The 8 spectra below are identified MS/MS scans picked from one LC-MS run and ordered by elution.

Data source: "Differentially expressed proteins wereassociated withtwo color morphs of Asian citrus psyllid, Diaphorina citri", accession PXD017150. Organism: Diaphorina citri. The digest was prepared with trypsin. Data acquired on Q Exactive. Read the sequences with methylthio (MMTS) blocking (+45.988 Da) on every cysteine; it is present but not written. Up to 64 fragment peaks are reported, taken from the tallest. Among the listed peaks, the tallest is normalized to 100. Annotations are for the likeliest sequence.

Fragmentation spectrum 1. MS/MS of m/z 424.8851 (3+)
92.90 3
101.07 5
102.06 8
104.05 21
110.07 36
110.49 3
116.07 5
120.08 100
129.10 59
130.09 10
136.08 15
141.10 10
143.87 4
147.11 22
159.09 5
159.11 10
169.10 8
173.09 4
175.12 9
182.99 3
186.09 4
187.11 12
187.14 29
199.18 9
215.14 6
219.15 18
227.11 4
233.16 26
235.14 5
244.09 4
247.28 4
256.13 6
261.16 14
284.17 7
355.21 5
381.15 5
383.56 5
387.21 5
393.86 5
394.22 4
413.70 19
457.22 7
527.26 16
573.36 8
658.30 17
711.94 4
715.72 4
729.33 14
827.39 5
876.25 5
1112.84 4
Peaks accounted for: 104.05 -> imm(M), 110.07 -> imm(H), 120.08 -> imm(F), 129.10 -> y1-H2O, 130.09 -> y1-NH3, 141.10 -> int. PA-CO, 147.11 -> y1, 159.11 -> int. VS-CO, 169.10 -> int. PA, 187.11 -> int. VS, 233.16 -> a2, 244.09 -> int. GDA, 256.13 -> int. SPA, 261.16 -> b2, 284.17 -> y2, 355.21 -> y3, 381.15 -> int. GDAH, 413.70 -> y8++, 457.22 -> y9++, 527.26 -> y5, 658.30 -> y6, 729.33 -> y7
Sequence: LFVSPAMGDAHK [firm]

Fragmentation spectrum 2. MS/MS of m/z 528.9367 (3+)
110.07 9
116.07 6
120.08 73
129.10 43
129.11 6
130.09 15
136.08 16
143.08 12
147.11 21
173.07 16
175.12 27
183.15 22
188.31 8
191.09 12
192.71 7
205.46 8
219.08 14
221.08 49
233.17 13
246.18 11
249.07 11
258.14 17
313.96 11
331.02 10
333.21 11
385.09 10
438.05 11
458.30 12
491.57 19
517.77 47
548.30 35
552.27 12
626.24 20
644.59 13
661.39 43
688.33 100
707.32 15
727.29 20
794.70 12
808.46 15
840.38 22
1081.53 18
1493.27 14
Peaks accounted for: 120.08 -> imm(F), 129.10 -> y1-H2O, 130.09 -> y1-NH3, 147.11 -> y1, 246.18 -> y2, 333.21 -> y3, 548.30 -> y5, 661.39 -> y6, 808.46 -> y7
Sequence: MKETSEAFLNTSVK [good]

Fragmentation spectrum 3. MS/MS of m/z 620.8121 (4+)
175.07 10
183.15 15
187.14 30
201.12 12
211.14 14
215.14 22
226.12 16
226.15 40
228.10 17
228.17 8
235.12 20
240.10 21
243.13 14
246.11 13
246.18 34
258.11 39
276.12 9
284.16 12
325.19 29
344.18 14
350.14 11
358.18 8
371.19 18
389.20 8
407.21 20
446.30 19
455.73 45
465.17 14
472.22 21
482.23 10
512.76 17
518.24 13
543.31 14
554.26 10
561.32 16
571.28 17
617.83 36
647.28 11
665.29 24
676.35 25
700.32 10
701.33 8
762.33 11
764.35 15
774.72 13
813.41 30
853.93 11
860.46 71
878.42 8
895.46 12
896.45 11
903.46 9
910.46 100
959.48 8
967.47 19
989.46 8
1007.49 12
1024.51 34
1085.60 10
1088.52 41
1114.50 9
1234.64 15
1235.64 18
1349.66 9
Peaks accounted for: 175.07 -> int. SS, 183.15 -> int. PL-CO, 201.12 -> int. TV, 211.14 -> int. PL, 215.14 -> y4-NH3++, 228.10 -> b3-H2O, 228.17 -> y2-H2O, 235.12 -> int. PH, 243.13 -> int. LE, 246.11 -> b3, 246.18 -> y2, 258.11 -> int. SST-H2O, 276.12 -> int. SST, 325.19 -> int. PLN, 344.18 -> int. TLE, 350.14 -> int. PHD, 389.20 -> int. SSTL, 407.21 -> y7++, 446.30 -> y4, 455.73 -> y8++, 465.17 -> int. PHDD, 472.22 -> int. NKND, 512.76 -> y9++, 543.31 -> y5-H2O, 561.32 -> y5, 617.83 -> y11++, 665.29 -> int. PHDDTV, 676.35 -> y6, 774.72 -> y21+++, 813.41 -> y7, 910.46 -> y8, 967.47 -> y17++, 1007.49 -> y9-NH3, 1024.51 -> y9, 1234.64 -> y11, 1235.64 -> y11 iso1, 1349.66 -> y12
Sequence: SASSTLEVNKNDPLNPHDDTVVK [firm]

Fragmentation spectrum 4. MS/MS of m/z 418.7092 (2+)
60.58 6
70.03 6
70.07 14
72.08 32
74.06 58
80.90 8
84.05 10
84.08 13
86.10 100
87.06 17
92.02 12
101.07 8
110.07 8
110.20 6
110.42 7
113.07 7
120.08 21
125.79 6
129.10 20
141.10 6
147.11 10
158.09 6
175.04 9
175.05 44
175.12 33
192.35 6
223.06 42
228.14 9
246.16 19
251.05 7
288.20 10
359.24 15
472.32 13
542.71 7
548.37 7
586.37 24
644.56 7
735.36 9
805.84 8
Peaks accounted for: 74.06 -> a1, 86.10 -> imm(L/I), 87.06 -> imm(N), 158.09 -> y1-NH3, 175.12 -> y1, 223.06 -> a2, 228.14 -> int. NL, 246.16 -> y2, 251.05 -> b2, 359.24 -> y3, 472.32 -> y4, 586.37 -> y5, 735.36 -> y6
Sequence: TCNLLAR [firm]

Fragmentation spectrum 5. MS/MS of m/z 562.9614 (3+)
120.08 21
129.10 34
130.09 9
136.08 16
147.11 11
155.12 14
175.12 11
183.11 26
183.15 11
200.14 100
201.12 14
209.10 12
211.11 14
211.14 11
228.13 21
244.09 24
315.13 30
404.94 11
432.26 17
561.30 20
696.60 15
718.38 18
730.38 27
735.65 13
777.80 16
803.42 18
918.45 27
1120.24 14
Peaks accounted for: 129.10 -> y1-H2O, 130.09 -> y1-NH3, 147.11 -> y1, 200.14 -> a2, 211.11 -> b2-NH3, 228.13 -> b2, 244.09 -> int. DQ, 315.13 -> int. DQA, 432.26 -> y3, 561.30 -> y4, 730.38 -> y12++, 803.42 -> y6, 918.45 -> y7
Sequence: NLDQAVKDLEEREK [good]

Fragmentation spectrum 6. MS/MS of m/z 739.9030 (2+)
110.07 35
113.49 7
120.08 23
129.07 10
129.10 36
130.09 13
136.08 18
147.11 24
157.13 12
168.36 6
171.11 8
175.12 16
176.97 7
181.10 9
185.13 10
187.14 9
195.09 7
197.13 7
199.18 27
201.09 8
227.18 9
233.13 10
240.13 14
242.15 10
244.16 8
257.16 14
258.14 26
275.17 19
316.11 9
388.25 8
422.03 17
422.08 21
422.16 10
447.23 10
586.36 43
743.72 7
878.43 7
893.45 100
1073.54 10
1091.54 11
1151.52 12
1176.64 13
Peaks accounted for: 120.08 -> imm(F), 129.10 -> y1-H2O, 130.09 -> y1-NH3, 147.11 -> y1, 242.15 -> int. IQ, 257.16 -> y2-H2O, 258.14 -> y2-NH3, 275.17 -> y2, 388.25 -> y3, 447.23 -> b7++, 586.36 -> y5, 893.45 -> b7, 1073.54 -> b9-H2O, 1091.54 -> b9
Sequence: FRDFVLDPTIQK [good]

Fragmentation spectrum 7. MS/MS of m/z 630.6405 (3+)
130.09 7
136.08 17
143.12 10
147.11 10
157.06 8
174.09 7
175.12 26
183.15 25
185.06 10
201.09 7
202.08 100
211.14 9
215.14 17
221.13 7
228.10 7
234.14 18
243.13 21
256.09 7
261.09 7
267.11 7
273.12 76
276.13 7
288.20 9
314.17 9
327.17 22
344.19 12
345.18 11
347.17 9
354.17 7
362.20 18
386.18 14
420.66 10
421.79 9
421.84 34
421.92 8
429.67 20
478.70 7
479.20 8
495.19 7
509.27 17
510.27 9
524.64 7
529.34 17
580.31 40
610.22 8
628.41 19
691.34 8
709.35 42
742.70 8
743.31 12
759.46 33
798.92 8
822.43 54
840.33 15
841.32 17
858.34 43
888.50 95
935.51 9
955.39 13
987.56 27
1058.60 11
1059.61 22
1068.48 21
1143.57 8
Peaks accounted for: 130.09 -> y1-NH3, 147.11 -> y1, 221.13 -> a2, 234.14 -> y2, 314.17 -> int. LEA, 344.19 -> y3-H2O, 345.18 -> y3-NH3, 347.17 -> int. AFQ, 362.20 -> y3, 386.18 -> b3, 420.66 -> b7-H2O++, 429.67 -> b7++, 495.19 -> int. HENN, 509.27 -> y4, 580.31 -> y5, 691.34 -> y6-H2O, 709.35 -> y6, 743.31 -> b6, 822.43 -> y7, 840.33 -> b7-H2O, 858.34 -> b7, 935.51 -> y8, 955.39 -> b8, 1068.48 -> b9
Sequence: TFHENNDPILEAFQSK [firm]

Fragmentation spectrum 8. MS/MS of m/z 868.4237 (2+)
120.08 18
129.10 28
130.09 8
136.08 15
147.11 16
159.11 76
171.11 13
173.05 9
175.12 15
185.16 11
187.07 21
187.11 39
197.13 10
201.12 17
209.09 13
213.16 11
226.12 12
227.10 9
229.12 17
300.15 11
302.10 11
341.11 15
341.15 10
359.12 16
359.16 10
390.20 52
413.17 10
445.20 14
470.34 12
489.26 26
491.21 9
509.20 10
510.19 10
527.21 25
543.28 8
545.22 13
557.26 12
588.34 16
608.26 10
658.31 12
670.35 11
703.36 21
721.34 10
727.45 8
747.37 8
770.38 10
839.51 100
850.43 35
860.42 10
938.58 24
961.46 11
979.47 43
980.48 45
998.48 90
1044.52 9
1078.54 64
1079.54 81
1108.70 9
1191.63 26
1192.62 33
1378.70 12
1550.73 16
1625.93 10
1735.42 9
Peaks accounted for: 120.08 -> imm(F), 129.10 -> y1-H2O, 130.09 -> y1-NH3, 147.11 -> y1, 159.11 -> a2, 187.11 -> b2, 226.12 -> b3-H2O, 300.15 -> int. GEI, 302.10 -> int. DGE, 341.15 -> b4-H2O, 359.12 -> int. GDGE, 359.16 -> b4, 390.20 -> y4, 489.26 -> y5, 491.21 -> int. VEFD, 527.21 -> b6-H2O, 545.22 -> b6, 588.34 -> y6, 658.31 -> b7, 703.36 -> y7, 850.43 -> y8, 961.46 -> y9-H2O, 979.47 -> y9, 980.48 -> y9 iso1, 1078.54 -> y10, 1079.54 -> y10 iso1, 1191.63 -> y11, 1192.62 -> y11 iso1
Sequence: SVGDGEIVEFDVVGGEK [firm]